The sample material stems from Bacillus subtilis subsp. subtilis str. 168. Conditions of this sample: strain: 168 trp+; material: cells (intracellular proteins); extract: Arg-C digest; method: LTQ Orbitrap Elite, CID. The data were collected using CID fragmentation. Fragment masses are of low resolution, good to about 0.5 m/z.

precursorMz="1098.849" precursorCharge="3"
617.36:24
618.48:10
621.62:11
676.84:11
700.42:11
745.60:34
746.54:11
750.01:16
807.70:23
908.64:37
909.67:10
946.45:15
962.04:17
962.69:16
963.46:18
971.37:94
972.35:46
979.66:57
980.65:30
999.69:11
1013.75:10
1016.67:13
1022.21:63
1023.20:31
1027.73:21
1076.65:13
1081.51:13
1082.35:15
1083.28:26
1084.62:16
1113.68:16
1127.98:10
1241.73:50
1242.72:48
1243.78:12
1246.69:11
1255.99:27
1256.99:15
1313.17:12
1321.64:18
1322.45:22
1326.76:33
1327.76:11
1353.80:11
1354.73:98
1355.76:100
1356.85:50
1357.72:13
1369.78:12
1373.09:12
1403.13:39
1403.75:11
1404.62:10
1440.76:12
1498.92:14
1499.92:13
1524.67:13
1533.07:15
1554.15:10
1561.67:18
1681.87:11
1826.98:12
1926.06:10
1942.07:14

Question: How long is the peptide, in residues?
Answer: The peptide has 27 residues.

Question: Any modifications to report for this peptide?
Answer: None.

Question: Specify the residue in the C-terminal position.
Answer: Arginine (R).

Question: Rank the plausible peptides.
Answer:
1. TEFLYMGRDQLPTEDEQFDAYKTVLER [high, 99%]

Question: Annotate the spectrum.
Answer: y5+ = 617.36, y6+ = 745.60, y7+ = 908.64, y8+ = 979.66, y10+ = 1241.73, y11+ = 1369.78, y12+ = 1498.92, y12++ = 750.01, y13++ = 807.70, y16++ = 971.37, y21++ = 1255.99, y23++ = 1403.13, y25++ = 1533.07, y25+++ = 1022.21, b9+ = 1113.68, b11+ = 1354.73, b14+ = 1681.87, b16+ = 1926.06, b16++ = 963.46, y9-H2O+ = 1076.65, y15-NH3+ = 1826.98, y16-H2O++ = 962.04, y21-H2O++ = 1246.69, a11+ = 1326.76, b10++ or y10++ = 621.62, y17++ or b17++ = 1027.73, y5+ isotope = 618.48, y6+ isotope = 746.54, y7+ isotope = 909.67, y8+ isotope = 980.65, y10+ isotope = 1242.72, b11+ isotope = 1355.76, y12+ isotope = 1499.92

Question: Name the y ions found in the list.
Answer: y5, y6, y7, y8, y10, y11, y12, y13, y16, y21, y23 and y25.

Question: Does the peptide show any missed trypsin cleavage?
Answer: 2 in total, after R8 and K22.